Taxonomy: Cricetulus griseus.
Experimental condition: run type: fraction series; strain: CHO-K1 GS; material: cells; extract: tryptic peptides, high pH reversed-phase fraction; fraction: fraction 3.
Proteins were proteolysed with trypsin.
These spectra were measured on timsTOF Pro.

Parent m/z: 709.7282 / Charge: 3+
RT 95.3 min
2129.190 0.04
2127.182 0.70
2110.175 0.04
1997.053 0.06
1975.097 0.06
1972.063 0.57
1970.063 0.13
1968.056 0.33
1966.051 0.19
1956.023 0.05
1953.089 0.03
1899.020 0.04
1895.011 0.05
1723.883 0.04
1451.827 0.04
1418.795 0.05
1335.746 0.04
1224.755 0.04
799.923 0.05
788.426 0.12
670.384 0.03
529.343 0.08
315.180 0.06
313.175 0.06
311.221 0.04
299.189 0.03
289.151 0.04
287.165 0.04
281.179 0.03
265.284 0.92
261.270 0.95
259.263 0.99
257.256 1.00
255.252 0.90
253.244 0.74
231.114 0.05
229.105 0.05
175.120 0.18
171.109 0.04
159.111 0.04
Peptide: [+304.2071]-VC[+57.0215]IDK[+304.2071]DSGDVAALR
Chance of being right: 0.90
Modified residues: a TMTpro tag on the N-terminus, carbamidomethylation on C2 and a TMTpro tag on K5; Molecular formula: C78[13C]14H157N21[15N]4O29S; Cleavages seen: 5 of 13
Peak annotations:
precursor: 2127.182
y1: 175.120
y8: 788.426
y5: 529.343
b9²⁺: 799.923
y13: 1723.883
y10: 1335.746
b13: 1953.089
b6²⁺: 670.384